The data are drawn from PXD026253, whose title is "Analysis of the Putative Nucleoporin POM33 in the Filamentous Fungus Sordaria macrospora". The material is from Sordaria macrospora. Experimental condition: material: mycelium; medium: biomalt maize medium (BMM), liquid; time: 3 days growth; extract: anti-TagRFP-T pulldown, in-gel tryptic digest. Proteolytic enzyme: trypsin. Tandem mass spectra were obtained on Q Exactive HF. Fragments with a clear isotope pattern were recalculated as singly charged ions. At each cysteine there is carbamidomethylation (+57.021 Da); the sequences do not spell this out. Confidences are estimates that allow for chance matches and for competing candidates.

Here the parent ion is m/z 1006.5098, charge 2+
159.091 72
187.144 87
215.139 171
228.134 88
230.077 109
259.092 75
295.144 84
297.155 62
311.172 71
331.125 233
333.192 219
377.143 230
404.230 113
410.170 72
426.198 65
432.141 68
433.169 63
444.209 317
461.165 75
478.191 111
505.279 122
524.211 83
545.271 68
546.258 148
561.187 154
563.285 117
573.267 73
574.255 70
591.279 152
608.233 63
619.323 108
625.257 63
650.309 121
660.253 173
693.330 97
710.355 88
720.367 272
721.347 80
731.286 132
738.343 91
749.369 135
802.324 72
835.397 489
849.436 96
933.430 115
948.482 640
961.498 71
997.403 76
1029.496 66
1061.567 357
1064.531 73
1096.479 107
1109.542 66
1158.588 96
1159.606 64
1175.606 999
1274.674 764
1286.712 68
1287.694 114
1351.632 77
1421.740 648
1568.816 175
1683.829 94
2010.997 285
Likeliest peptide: LTNDFFVNLLDTNTAWK, probability 99%
Modifications: none; Chemical formula: C93H138N22O28; Theoretical neutral mass: 2011.0051 Da; Intensity explained: 73%; Bond coverage: 14 of 16; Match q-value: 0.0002; Source protein: Catalase-peroxidase (katG, A0A8S8ZXI8); Protein positions: 617-633; Organism: Sordaria macrospora; Measured neutral mass: 2011.005 Da
Annotated peaks:
* 159.091 = imm W
* 187.144 = a2
* 215.139 = b2
* 228.134 = int NL
* 230.077 = int ND
* 295.144 = int FF
* 311.172 = b3-H2O
* 331.125 = int TND
* 333.192 = y2
* 377.143 = int NDF
* 404.230 = y3
* 410.170 = int DFF
* 426.198 = b4-H2O
* 444.209 = b4
* 478.191 = int TNDF
* 505.279 = y4
* 524.211 = int NDFF
* 563.285 = a5
* 573.267 = b5-H2O
* 574.255 = b5-NH3
* 591.279 = b5
* 619.323 = y5
* 710.355 = a6
* 720.367 = y6
* 738.343 = b6
* 835.397 = y7
* 948.482 = y8
* 1061.567 = y9
* 1064.531 = b9
* 1158.588 = y10-NH3
* 1159.606 = b10-H2O
* 1175.606 = y10
* 1274.674 = y11
* 1421.740 = y12
* 1568.816 = y13
* 1683.829 = y14